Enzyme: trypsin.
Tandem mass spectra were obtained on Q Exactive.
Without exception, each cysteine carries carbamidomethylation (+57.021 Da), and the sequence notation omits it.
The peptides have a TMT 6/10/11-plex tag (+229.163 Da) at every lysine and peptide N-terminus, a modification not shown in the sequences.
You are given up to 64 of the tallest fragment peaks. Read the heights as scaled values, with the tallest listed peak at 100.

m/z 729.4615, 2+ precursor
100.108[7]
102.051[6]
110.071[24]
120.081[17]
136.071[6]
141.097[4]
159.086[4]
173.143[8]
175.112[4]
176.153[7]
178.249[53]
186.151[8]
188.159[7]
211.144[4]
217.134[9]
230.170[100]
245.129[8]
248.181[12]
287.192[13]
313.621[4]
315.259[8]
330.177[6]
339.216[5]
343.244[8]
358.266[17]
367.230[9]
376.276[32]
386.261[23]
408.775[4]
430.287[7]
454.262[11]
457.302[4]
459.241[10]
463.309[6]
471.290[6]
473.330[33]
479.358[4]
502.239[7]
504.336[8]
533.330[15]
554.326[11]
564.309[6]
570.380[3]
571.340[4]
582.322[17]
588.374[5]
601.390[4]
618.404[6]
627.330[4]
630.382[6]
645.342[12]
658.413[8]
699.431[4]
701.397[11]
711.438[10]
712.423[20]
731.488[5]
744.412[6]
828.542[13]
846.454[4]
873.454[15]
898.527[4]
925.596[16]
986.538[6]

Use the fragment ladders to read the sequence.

The precursor, m/z 729.4615 with charge state 2+, has neutral mass 1456.908 Da.

y-ion series, C-terminus onward, starting at 19.018 (water plus a proton):
y1 376.276: +357.258 = K(+229.16)
y3 618.404: +242.128 = a mass that would fit E + L/I
y4 731.488: +113.084 = L/I
y5 828.542: +97.054 = P
y6 925.596: +97.054 = P
Delta (MH+ - last y): 532.32 = a mass that would fit F + R, after taking off the terminal +229.16

b series from the N-terminal end, starting value H+ (1.007):
b1 287.192: +286.185 = G with the terminal +229.16
b2 386.261: +99.069 = V
b3 533.330: +147.069 = F
b4 630.382: +97.052 = P

From these steps alone: GVFPPL[gap 242.128]K. L = Leu or Ile.

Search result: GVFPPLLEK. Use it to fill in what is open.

242.128: LE, 242.127 by calculation
Total: 1456.906 Da calculated, 1456.908 Da from the precursor.

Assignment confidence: 99%
What each peak is: y1 (376.276), y3 (618.404), y4 (731.488), y5 (828.542), y6 (925.596), b1 (287.192), b2 (386.261), b3 (533.330), b4 (630.382), a2 (358.266), immonium F (120.081), tag ion (230.170)